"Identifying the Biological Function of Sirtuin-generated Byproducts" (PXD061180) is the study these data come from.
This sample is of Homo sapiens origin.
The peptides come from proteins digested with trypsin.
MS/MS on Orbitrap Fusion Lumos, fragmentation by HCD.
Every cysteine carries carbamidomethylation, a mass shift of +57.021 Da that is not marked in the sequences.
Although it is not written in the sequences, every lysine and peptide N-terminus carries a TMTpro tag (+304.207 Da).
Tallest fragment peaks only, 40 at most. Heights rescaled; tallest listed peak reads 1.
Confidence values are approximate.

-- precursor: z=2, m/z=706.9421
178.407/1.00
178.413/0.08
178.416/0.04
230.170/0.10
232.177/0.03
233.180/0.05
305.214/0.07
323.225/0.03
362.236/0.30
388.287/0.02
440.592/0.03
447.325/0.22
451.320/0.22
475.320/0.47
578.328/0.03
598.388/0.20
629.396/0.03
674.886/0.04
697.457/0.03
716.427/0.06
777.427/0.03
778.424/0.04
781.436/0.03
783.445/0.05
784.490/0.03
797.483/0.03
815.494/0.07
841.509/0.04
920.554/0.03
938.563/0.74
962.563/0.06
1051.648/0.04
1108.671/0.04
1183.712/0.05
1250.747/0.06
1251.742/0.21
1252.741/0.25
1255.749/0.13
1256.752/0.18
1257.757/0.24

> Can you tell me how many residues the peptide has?
It has 8 residues.

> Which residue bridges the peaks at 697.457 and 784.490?
The match is serine (S): gap 87.033, residue mass 87.032.

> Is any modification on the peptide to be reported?
No reportable modification.

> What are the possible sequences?
  GIPGSVFK | 99%

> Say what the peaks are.
938.563,y_6
475.320,b_2
362.236,b_1
447.325,a_2
451.320,y_1
598.388,y_2
305.214,cleaved tag
815.494,b_6
716.427,b_5
962.563,b_7
841.509,y_5
1051.648,y_7
784.490,y_4
697.457,y_3
629.396,b_4
920.554,y_6-H2O
797.483,b_6-H2O

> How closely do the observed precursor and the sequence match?
Calculated m/z: 706.9415; error: +0.9 ppm.

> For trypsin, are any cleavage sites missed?
None.

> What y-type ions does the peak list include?
y1, y2, y3, y4, y5, y6 and y7.

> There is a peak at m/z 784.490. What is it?
m/z: 784.490 | Ion: y_4 | Description: the last 4 residues (SVFK), charge 1+